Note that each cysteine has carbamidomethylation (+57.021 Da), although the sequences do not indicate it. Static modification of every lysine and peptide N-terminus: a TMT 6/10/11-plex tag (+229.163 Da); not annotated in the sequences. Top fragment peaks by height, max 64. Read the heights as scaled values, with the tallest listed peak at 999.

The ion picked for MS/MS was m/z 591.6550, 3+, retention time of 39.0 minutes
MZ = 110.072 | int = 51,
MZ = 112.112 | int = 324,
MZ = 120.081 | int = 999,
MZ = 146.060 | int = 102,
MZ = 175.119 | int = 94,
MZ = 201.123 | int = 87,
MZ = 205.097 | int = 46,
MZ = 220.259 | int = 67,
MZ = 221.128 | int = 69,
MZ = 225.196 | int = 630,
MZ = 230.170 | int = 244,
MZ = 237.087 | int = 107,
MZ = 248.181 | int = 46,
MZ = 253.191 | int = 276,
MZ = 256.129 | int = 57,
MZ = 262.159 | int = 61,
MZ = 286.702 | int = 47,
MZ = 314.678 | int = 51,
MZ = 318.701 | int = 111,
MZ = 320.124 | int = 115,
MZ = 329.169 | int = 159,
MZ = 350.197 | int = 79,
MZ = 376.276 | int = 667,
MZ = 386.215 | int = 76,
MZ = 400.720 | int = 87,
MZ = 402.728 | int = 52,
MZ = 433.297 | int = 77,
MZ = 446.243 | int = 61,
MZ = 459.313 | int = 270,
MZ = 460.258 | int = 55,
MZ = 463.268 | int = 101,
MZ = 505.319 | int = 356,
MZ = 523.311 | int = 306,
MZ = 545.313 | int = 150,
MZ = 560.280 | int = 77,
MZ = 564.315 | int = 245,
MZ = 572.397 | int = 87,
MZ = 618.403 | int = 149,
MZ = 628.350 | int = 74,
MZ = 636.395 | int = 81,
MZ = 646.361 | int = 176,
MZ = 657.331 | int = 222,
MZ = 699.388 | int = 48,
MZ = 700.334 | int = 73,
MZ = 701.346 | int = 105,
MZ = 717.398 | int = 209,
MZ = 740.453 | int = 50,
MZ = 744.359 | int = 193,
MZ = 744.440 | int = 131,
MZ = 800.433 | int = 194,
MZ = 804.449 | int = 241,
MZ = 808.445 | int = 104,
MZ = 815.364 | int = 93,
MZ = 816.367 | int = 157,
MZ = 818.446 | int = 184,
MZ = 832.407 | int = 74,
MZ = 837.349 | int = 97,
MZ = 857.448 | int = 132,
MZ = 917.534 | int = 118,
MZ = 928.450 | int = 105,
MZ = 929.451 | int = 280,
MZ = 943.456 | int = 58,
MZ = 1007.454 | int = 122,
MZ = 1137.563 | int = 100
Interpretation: DTVTATFGDLM[Oxidation]K - 99%
Mods: oxidation on M11
Precursor mass error: -0.0 ppm
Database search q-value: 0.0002
Order taken from the database: D1-T2, G8-D9
Peak assignments:
* 376.276 = y1
* 523.311 = y2
* 262.159 = y2++
* 636.395 = y3
* 318.701 = y3++
* 808.445 = y5
* 446.243 = b2
* 545.313 = b3
* 646.361 = b4
* 717.398 = b5
* 818.446 = b6
* 1137.563 = b9
* 459.313 = y2-CH4SO
* 572.397 = y3-CH4SO
* 286.702 = y3-CH4SO++
* 744.440 = y5-CH4SO
* 628.350 = b4-H2O
* 699.388 = b5-H2O
* 800.433 = b6-H2O
* 320.124 = int(FGD)
* 120.081 = imm F
* 230.170 = cleaved tag

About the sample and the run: The origin of the sample is Oceanidesulfovibrio marinus. The sample: run type: fraction series; strain: CS1; material: cells. Protease used: trypsin. MS/MS on Q Exactive Plus, fragmentation by HCD.